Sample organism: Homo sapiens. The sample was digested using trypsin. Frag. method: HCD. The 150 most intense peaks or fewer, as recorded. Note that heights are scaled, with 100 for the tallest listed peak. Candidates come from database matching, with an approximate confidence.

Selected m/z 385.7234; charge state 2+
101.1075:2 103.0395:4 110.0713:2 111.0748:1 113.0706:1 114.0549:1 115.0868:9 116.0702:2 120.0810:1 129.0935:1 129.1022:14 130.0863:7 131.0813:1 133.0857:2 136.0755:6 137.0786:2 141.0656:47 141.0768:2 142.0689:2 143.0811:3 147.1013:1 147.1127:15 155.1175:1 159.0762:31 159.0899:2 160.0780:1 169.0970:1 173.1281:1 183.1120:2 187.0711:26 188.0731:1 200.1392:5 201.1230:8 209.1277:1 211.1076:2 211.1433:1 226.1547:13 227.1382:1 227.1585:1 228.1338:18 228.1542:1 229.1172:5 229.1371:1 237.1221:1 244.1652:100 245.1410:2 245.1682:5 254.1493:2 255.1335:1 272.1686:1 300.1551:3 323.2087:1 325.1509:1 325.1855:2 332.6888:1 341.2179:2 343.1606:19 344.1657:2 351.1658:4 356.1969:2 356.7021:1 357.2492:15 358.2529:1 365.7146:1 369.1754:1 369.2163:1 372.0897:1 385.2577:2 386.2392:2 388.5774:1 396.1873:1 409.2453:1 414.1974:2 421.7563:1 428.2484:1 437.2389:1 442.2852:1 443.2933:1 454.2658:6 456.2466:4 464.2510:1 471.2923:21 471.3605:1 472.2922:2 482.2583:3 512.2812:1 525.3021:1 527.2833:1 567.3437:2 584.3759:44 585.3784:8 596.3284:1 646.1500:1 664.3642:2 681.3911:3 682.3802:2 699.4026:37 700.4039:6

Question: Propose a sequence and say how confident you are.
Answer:
- ADLNLPK (99%)

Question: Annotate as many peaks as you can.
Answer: [(244.1652, "y2+"), (584.3759, "y5+"), (699.4026, "y6+"), (159.0762, "a2+"), (187.0711, "b2+"), (471.2923, "y4+"), (343.1606, "DLN internal"), (228.1338, "LN internal"), (357.2492, "y3+"), (147.1127, "y1+"), (129.1022, "y1-H2O+"), (226.1547, "y2-H2O+"), (585.3784, "y5+ isotope"), (201.1230, "DL-CO internal"), (130.0863, "y1-NH3+"), (700.4039, "y6+ isotope"), (454.2658, "y4-NH3+"), (245.1682, "y2+ isotope"), (229.1172, "DL internal"), (200.1392, "LN-CO internal"), (456.2466, "DLNL internal"), (300.1551, "b3+"), (681.3911, "y6-H2O+"), (472.2922, "y4+ isotope"), (567.3437, "y5-NH3+"), (344.1657, "DLN internal isotope"), (341.2179, "LNL internal"), (325.1855, "NLP internal"), (682.3802, "y6-NH3+"), (101.1075, "immonium K"), (414.1974, "b4+"), (188.0731, "b2+ isotope"), (227.1382, "y2-NH3+"), (358.2529, "y3+ isotope"), (527.2833, "b5+"), (211.1433, "LP internal"), (227.1585, "y2-H2O+ isotope"), (229.1371, "LN internal isotope"), (396.1873, "b4-H2O+"), (160.0780, "a2+ isotope")]